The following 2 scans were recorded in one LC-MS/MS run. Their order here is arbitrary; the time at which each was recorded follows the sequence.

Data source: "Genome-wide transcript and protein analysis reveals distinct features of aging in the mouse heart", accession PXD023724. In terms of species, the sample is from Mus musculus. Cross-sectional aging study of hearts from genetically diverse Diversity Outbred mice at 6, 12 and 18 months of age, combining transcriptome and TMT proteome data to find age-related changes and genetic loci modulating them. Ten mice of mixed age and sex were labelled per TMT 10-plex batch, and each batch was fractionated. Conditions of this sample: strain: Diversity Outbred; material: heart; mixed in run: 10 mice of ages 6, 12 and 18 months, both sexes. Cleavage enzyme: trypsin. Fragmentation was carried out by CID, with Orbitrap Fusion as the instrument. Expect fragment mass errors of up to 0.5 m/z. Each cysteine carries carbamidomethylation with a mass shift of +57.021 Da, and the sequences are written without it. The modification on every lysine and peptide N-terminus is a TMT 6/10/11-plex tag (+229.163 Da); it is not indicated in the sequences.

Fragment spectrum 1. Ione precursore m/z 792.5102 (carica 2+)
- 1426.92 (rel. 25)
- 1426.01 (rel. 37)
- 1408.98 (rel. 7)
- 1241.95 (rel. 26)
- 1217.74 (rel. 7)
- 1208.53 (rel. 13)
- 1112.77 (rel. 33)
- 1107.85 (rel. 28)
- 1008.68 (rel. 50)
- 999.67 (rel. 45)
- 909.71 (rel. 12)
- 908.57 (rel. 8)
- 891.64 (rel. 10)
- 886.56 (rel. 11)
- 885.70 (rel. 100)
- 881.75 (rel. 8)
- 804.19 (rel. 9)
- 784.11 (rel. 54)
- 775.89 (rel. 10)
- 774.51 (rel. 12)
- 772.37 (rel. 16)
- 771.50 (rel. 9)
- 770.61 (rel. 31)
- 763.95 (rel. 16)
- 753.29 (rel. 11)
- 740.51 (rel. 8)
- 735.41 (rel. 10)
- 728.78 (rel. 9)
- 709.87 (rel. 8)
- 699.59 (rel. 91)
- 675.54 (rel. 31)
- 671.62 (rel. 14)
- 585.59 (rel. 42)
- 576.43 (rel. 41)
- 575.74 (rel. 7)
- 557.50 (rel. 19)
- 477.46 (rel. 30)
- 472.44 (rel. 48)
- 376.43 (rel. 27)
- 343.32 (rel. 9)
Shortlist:
  LEINPLVVTK (confident, 99%)
Explained peaks: y1 376.43, y2 477.46, y3 576.43, y4 675.54, y6 885.70, y7 999.67, y8 1112.77, y9 1241.95, b1 343.32, b2 472.44, b3 585.59, b4 699.59, b6 909.71, b7 1008.68, b8 1107.85, b6-H2O 891.64, a3 557.50, a4 671.62, a6 881.75, y6 13C 886.56
Recorded at 136.8 min

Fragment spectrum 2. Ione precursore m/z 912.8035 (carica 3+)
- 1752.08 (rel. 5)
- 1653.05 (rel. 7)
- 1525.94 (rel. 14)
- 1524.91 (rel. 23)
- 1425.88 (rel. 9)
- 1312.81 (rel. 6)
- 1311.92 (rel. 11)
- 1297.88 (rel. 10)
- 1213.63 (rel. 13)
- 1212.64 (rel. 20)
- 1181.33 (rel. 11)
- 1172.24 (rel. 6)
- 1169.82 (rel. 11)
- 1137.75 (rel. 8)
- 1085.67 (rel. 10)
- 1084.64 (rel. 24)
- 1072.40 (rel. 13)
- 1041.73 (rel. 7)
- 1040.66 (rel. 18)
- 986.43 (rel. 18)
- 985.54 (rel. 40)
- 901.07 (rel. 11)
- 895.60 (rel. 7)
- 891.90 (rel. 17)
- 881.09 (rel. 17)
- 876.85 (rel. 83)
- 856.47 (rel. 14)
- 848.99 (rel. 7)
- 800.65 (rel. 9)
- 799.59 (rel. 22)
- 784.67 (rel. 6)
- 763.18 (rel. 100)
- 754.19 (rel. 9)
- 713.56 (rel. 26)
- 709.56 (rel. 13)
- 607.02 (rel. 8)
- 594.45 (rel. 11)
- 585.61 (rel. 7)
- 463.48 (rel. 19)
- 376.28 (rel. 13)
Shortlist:
  ELQAQLQEQQVQVEM[Oxidation]DMSK (confident, 98%)
Explained peaks: y1 376.28, y2 463.48, y3 594.45, y4 709.56, y5 856.47, y6 985.54, y7 1084.64, y8 1212.64, y8²⁺ 607.02, y11²⁺ 784.67, y12²⁺ 848.99, b5 799.59, b7 1040.66, b8 1169.82, b8²⁺ 585.61, b9 1297.88, b10 1425.88, b10²⁺ 713.56, b11 1524.91, b11²⁺ 763.18, b12 1653.05, b13 1752.08, b13²⁺ 876.85, b16²⁺ 1072.40, b17²⁺ 1137.75, b18²⁺ 1181.33, b6-NH3 895.60, b11-H2O²⁺ 754.19, b18-H2O²⁺ 1172.24, b5 13C 800.65, y6 13C 986.43, b7 13C 1041.73, y7 13C 1085.67, y8 13C 1213.63, b11 13C 1525.94
Recorded at 102.2 min